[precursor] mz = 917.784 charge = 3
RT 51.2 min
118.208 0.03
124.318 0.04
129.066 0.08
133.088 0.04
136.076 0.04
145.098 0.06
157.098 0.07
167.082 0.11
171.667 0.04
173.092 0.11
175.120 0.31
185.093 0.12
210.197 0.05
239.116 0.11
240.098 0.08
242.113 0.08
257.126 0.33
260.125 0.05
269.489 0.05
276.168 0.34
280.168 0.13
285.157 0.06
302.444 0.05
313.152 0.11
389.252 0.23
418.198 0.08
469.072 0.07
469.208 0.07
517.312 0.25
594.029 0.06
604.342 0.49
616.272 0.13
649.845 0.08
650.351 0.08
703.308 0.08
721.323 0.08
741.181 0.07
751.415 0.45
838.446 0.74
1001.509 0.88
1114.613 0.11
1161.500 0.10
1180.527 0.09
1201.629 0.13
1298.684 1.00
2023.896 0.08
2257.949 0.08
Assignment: TASASSFSSSQGVQQPSIYSFSQITR - 99%
Formula: C118H183N33O43; Calculated monoisotopic mass: 2750.3148 Da; Protein: Dual specificity protein phosphatase 21 (DUSP21, Q9H596); Organism: Homo sapiens
Peak identities: Imm-Y 136.076, a2 145.098, GV internal 157.098, PS-H2O internal 167.082, b2 173.092, y1 175.120, PS internal 185.093, b3-H2O 242.113, QQ internal 257.126, b3 260.125, y2 276.168, QGV internal 285.157, b4-H2O 313.152, y3 389.252, b5 418.198, y4 517.312, y5 604.342, y11^2+ 649.845, y11^2+ isotope 650.351, b8-H2O 721.323, y6 751.415, y7 838.446, y8 1001.509, b13-NH3 1180.527, y10 1201.629, y11 1298.684

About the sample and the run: The sample analysed here came from Homo sapiens. Digestion enzyme: trypsin. MS2 fragmentation method: HCD.